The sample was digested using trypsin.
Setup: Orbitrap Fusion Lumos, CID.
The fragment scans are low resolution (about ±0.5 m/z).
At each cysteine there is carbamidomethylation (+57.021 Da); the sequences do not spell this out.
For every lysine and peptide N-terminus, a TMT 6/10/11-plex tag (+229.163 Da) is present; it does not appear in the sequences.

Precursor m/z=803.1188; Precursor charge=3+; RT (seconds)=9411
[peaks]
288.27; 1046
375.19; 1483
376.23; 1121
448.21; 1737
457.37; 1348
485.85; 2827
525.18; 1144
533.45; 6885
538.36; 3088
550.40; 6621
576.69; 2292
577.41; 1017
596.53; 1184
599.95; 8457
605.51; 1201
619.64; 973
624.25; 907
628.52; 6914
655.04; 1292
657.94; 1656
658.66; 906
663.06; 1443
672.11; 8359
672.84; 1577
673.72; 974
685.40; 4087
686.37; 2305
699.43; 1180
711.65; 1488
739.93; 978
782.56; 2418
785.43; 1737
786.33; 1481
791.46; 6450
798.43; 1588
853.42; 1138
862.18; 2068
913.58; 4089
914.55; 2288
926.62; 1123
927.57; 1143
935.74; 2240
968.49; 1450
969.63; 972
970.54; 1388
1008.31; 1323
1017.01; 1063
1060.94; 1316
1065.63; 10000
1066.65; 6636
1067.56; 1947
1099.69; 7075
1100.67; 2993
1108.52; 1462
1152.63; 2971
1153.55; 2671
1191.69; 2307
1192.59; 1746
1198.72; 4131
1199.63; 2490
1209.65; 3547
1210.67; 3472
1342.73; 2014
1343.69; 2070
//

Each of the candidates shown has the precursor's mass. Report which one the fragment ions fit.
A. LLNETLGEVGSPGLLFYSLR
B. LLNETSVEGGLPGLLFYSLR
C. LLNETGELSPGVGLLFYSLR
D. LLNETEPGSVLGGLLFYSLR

Best fit: A

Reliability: 0.99
Annotation: {"288.27": "y2", "375.19": "y3", "533.45": "y9 2+", "538.36": "y4", "550.40": "b8 2+", "596.53": "y11-H2O 2+", "599.95": "b9 2+", "605.51": "y11 2+", "628.52": "b10 2+", "655.04": "y12 2+", "663.06": "b11-H2O 2+", "672.11": "b11 2+", "685.40": "y5", "686.37": "y5 iso1", "699.43": "b4", "711.65": "b12-H2O 2+", "782.56": "b5-H2O", "798.43": "y6", "862.18": "b15 2+", "913.58": "b6", "914.55": "b6 iso1", "926.62": "b16-H2O 2+", "935.74": "b16 2+", "968.49": "y8", "969.63": "y8 iso1", "970.54": "b7", "1008.31": "b17-H2O 2+", "1017.01": "b17 2+", "1060.94": "b18 2+", "1065.63": "y9", "1066.65": "y9 iso1", "1099.69": "b8", "1100.67": "b8 iso1", "1152.63": "y10", "1153.55": "y10 iso1", "1191.69": "y11-H2O", "1192.59": "y11-H2O iso1", "1198.72": "b9", "1199.63": "b9 iso1", "1209.65": "y11", "1342.73": "b11", "1343.69": "b11 iso1"}